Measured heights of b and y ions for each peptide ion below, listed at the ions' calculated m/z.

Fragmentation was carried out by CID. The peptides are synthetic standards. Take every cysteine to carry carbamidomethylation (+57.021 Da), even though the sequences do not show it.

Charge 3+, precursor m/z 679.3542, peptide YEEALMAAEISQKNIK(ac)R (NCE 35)
293.113 12 b2
345.224 1 y2
422.156 4 b3
458.309 2 y3
493.193 5 b4
514.814 3 y8 2+
572.352 2 y4
579.336 3 y9 2+
606.277 5 b5
614.854 6 y10 2+
650.373 18 y11 2+
715.893 36 y12 2+
737.317 3 b6
772.435 23 y13 2+
789.877 1 b14 2+
808.355 30 b7
846.419 1 b15 2+
872.475 100 y15 2+
879.392 1 b8
936.996 10 y16 2+

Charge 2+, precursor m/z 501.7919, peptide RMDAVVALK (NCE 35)
147.113 6 y1
260.197 18 y2
288.149 7 b2
331.234 17 y3
336.679 9 b6 2+
358.221 4 y7 2+
372.197 10 b7 2+
403.176 20 b3
428.739 1 b8 2+
430.302 12 y4
474.213 6 b4
573.281 23 b5
600.408 19 y6
672.350 51 b6
715.435 8 y7
743.387 100 b7
846.475 4 y8
856.471 85 b8

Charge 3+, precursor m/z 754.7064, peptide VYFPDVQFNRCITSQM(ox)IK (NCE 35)
263.139 9 b2
410.207 8 b3
633.817 1 y10 2+
707.352 1 y11 2+
713.832 1 b11 2+
721.356 2 b6
723.371 5 y6
771.382 4 y12 2+
820.916 3 y13 2+
878.429 2 y14 2+
926.956 100 y15 2+
928.443 28 b15 2+
1000.490 79 y16 2+
1001.961 26 b16 2+
1058.503 2 b17 2+
1082.022 4 y17 2+